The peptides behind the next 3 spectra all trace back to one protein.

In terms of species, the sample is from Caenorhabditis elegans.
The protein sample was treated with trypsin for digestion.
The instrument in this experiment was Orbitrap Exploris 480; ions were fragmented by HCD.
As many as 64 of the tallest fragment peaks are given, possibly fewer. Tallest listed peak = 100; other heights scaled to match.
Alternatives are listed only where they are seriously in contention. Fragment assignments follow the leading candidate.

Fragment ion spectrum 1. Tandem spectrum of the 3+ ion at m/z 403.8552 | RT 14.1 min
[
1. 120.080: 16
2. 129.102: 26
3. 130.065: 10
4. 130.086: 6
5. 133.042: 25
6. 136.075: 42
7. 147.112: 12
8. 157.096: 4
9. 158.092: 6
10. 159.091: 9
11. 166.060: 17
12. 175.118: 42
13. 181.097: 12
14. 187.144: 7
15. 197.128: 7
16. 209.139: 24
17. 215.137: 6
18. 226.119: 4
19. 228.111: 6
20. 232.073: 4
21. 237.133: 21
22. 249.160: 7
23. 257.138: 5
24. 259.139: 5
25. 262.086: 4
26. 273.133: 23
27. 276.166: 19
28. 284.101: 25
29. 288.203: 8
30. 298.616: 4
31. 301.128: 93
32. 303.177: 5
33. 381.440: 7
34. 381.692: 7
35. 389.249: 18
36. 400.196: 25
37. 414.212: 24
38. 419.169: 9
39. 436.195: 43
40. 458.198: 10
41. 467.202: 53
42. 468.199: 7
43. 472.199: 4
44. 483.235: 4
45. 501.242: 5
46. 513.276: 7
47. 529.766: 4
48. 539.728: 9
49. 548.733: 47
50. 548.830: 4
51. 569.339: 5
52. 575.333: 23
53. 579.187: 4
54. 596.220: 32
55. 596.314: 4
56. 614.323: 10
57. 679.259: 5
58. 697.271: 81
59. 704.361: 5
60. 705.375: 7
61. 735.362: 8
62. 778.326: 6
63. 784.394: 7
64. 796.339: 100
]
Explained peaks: 133.042 [immonium C(cam)] | 136.075 [immonium Y] | 158.092 [y1-NH3] | 175.118 [y1] | 209.139 [HV-CO internal] | 237.133 [HV internal] | 249.160 [a2] | 259.139 [b2-H2O] | 262.086 [TC[+57.0215] internal] | 273.133 [YH-CO internal] | 276.166 [y2] | 298.616 [y4(2+)] | 301.128 [YH internal] | 400.196 [YHV internal] | 414.212 [b3] | 419.169 [y3-NH3] | 436.195 [y3] | 458.198 [y7-H2O(2+)] | 467.202 [y7(2+)] | 501.242 [YHVT internal] | 513.276 [b4] | 539.728 [y8-H2O(2+)] | 548.733 [y8(2+)] | 596.220 [y4] | 596.314 [b5-H2O] | 614.323 [b5] | 679.259 [y5-H2O] | 697.271 [y5] | 778.326 [y6-H2O] | 796.339 [y6]
Sequence: IYHVTC[+57.0215]C[+57.0215]TR
Conf.: 99%

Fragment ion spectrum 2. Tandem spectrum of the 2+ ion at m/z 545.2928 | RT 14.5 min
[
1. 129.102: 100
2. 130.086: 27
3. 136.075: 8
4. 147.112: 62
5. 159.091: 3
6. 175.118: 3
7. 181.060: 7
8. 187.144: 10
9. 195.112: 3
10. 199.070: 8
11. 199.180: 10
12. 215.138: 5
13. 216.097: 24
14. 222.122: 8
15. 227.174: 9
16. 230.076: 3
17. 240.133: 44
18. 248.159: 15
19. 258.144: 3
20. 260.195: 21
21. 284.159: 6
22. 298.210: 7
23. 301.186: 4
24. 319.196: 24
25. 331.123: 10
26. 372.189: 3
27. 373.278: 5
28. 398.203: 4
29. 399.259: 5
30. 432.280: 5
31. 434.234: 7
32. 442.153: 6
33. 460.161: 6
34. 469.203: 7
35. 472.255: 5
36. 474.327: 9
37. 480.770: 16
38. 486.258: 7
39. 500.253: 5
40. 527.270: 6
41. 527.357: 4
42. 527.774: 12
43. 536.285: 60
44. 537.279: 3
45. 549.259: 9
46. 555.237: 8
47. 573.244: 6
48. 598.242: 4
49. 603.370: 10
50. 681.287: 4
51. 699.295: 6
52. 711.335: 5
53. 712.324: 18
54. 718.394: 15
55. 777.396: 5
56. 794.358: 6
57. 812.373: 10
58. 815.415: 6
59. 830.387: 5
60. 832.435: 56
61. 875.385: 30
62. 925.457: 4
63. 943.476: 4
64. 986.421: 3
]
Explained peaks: 129.102 [y1-H2O] | 130.086 [y1-NH3] | 147.112 [y1] | 187.144 [TL-CO internal] | 199.180 [LI-CO internal] | 215.138 [TL internal] | 227.174 [LI internal] | 230.076 [ND internal] | 240.133 [b2-H2O] | 258.144 [b2] | 260.195 [y2] | 372.189 [b3] | 373.278 [y3] | 469.203 [b4-H2O] | 472.255 [y8-NH3(2+)] | 474.327 [y4] | 480.770 [y8(2+)] | 536.285 [prec-H2O(2+)] | 598.242 [b5-H2O] | 603.370 [y5] | 699.295 [b6-H2O] | 718.394 [y6] | 812.373 [b7-H2O] | 815.415 [y7-NH3] | 830.387 [b7] | 832.435 [y7] | 925.457 [b8-H2O] | 943.476 [b8]
Sequence: EKNDETLIK
Conf.: 99%

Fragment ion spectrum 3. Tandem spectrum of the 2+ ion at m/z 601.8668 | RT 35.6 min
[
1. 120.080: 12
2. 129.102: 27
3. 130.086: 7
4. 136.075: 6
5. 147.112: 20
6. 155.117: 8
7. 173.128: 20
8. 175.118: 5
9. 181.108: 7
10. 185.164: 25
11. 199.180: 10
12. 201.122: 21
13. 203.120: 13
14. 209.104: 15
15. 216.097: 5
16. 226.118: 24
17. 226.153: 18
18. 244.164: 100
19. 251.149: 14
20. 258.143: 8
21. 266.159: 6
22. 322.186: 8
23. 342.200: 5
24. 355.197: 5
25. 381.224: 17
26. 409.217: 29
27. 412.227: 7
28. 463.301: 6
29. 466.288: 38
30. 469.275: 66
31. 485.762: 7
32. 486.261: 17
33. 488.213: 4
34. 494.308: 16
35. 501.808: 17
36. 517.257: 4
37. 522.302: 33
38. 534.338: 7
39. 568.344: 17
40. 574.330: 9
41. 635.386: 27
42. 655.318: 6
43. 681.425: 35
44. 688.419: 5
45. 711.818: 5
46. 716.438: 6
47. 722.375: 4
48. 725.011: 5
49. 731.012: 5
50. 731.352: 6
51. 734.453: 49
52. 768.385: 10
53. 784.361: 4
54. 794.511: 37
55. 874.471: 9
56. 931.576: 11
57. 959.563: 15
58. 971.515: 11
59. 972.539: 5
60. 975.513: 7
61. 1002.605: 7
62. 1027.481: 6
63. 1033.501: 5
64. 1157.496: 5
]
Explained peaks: 129.102 [y1-H2O] | 130.086 [y1-NH3] | 147.112 [y1] | 173.128 [a2] | 181.108 [AH-CO internal] | 201.122 [b2] | 209.104 [AH internal] | 226.118 [PQ internal] | 226.153 [y2-H2O] | 244.164 [y2] | 251.149 [HL internal] | 322.186 [LAH internal] | 355.197 [y3-NH3] | 381.224 [a4] | 409.217 [b4] | 463.301 [HLLV internal] | 466.288 [y8(2+)] | 469.275 [y4] | 494.308 [a5] | 501.808 [y9(2+)] | 522.302 [b5] | 568.344 [y5] | 635.386 [b6] | 681.425 [y6] | 716.438 [b7-H2O] | 734.453 [b7] | 794.511 [y7] | 931.576 [y8] | 959.563 [b9] | 1002.605 [y9]
Sequence: SLAHLLVPQPK
Conf.: 99%

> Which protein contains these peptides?
Clustered mitochondria protein homolog (clu-1, P34466).

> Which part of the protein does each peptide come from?
SLAHLLVPQPK (194-204), IYHVTCCTR (242-250), EKNDETLIK (637-645).

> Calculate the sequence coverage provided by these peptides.
The peptides cover 29 of the 1247 residues, i.e. 2%.